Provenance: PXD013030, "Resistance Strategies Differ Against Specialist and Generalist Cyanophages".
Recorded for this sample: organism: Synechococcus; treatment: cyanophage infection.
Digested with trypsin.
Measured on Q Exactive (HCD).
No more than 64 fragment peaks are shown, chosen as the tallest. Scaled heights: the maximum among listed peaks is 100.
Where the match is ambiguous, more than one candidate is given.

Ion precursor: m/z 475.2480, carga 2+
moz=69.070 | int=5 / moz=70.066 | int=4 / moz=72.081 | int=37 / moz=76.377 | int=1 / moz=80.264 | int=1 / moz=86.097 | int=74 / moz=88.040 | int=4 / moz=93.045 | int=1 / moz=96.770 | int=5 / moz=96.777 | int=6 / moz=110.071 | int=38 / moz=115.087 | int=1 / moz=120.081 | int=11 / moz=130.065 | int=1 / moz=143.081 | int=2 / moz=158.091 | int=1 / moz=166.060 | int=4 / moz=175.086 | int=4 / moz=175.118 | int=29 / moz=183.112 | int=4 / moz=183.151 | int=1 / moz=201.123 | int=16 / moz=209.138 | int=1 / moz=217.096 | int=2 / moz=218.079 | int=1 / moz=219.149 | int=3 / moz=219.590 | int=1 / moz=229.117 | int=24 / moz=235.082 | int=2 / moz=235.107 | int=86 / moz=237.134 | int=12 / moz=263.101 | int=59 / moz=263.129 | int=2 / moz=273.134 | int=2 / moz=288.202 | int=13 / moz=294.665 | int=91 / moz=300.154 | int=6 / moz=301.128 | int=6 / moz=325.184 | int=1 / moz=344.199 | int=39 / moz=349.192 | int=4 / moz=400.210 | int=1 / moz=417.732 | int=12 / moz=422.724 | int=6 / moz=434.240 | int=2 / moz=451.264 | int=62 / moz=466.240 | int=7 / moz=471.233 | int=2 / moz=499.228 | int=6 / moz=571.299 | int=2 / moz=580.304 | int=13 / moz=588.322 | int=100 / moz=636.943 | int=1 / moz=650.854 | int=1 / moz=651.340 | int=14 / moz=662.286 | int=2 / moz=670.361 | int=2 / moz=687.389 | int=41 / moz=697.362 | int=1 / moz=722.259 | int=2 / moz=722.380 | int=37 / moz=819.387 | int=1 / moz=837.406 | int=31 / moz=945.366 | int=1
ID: DFVHYLR, probability 0.99
Modifications: none
Explained intensity: 78%
Bond coverage: 6 of 6
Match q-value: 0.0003
Assignments: 175.12 -> y1, 288.20 -> y2, 451.26 -> y3, 588.32 -> y4, 294.67 -> y4++, 687.39 -> y5, 344.20 -> y5++, 417.73 -> y6++, 263.10 -> b2, 499.23 -> b4, 662.29 -> b5, 158.09 -> y1-NH3, 434.24 -> y3-NH3, 571.30 -> y4-NH3, 670.36 -> y5-NH3, 88.04 -> a1, 235.11 -> a2, 471.23 -> a4, 466.24 -> precursor-H2O++, 209.14 -> int(VH-CO), 237.13 -> int(VH), 273.13 -> int(HY-CO), 301.13 -> int(HY), 72.08 -> imm. V, 86.10 -> imm. L/I, 110.07 -> imm. H, 120.08 -> imm. F